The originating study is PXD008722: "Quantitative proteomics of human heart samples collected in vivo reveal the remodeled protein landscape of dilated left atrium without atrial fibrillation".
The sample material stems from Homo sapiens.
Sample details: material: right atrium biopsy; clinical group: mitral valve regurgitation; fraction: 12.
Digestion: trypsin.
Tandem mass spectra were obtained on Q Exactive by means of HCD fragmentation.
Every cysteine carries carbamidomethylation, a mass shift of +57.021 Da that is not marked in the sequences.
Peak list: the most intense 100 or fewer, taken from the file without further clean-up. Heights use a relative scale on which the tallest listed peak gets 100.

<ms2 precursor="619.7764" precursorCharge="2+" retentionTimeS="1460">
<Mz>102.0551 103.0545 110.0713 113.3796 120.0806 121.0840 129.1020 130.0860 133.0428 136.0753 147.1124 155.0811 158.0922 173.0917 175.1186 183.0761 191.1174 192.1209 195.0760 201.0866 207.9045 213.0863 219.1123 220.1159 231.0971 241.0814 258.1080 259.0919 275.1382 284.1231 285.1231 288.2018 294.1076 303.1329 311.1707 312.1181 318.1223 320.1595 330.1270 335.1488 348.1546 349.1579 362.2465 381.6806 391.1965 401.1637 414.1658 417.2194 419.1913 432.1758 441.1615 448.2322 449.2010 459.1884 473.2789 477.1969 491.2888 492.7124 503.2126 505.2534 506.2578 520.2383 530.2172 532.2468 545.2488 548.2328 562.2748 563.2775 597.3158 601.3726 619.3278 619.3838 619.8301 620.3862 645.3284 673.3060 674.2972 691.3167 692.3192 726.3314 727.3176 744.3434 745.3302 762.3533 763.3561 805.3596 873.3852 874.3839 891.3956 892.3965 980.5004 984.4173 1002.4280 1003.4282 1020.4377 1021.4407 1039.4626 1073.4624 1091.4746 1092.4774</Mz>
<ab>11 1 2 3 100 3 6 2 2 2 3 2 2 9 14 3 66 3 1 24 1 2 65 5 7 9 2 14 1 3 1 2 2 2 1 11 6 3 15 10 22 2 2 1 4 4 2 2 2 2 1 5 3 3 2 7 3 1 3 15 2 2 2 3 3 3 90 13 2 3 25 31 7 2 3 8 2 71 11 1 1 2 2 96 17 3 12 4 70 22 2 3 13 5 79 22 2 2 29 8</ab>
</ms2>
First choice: FAEEAEGGLCR 99%
Modifications: only the fixed ones | Calculated mass: 1237.5397 Da | Mass error: -1.2 ppm | Matched intensity: 87% | From protein: Striated muscle preferentially expressed protein kinase (SPEG, Q15772) | Residues: 916-926 | Species: Homo sapiens | Observed mass: 1237.538 Da
Annotated peaks: 102.0551: Imm-E; 120.0806: Imm-F; 121.0840: Imm-F iso1; 133.0428: Imm-C(cam); 158.0922: y1-NH3; 173.0917: internal AE-CO; 175.1186: y1; 183.0761: internal AE-H2O; 191.1174: a2; 192.1209: a2 iso1; 201.0866: internal AE; 219.1123: b2; 220.1159: b2 iso1; 231.0971: internal EE-CO; 241.0814: internal EE-H2O; 258.1080: internal AEG; 259.0919: internal EE; 312.1181: internal AEE-H2O; 318.1223: y2-NH3; 320.1595: a3; 330.1270: internal AEE; 335.1488: y2; 348.1546: b3; 349.1579: b3 iso1; 381.6806: y7²⁺; 401.1637: internal AEEA; 448.2322: y3; 449.2010: a4; 459.1884: b4-H2O; 477.1969: b4; 505.2534: y4; 506.2578: y4 iso1; 520.2383: a5; 530.2172: b5-H2O; 545.2488: y5-NH3; 548.2328: b5; 562.2748: y5; 563.2775: y5 iso1; 673.3060: y6-H2O; 674.2972: y6-NH3; 691.3167: y6; 692.3192: y6 iso1; 744.3434: y7-H2O; 745.3302: y7-NH3; 762.3533: y7; 763.3561: y7 iso1; 873.3852: y8-H2O; 874.3839: y8-H2O iso1; 891.3956: y8; 892.3965: y8 iso1; 1002.4280: y9-H2O; 1003.4282: y9-H2O iso1; 1020.4377: y9; 1021.4407: y9 iso1; 1073.4624: y10-H2O; 1091.4746: y10; 1092.4774: y10 iso1